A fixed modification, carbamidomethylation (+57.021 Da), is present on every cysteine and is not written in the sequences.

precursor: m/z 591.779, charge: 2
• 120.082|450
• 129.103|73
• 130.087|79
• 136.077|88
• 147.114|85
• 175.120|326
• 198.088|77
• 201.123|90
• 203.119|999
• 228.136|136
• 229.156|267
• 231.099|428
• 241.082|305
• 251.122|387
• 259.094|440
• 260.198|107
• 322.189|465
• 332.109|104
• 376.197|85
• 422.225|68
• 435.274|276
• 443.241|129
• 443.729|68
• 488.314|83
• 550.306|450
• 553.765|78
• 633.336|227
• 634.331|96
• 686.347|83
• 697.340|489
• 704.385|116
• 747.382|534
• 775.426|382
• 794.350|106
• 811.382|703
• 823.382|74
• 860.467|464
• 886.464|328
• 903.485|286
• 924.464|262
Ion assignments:
175.120: y1 +R
322.189: y2 +F
435.274: y3 +L
550.306: y4 +D
697.340: y5 +M(ox)
811.382: y6 +N
924.464: y7 +L
259.094: b2 +EE
633.336: y5-64
747.382: y6-64
794.350: y6-17
860.467: y7-64
241.082: b2-18
231.099: a2
228.136: LN internal
120.082: imm F
Top candidate: EELNM(ox)DLFR [firm, 99%]
Modified residues: oxidation on M5
Formula: C50H79N13O18S
Intensity explained: 59%
Organism: Homo sapiens
Observed mass: 1181.543 Da
Stretches of unproven order: none

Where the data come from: The sample derives from Homo sapiens. The spectra were recorded with HCD fragmentation.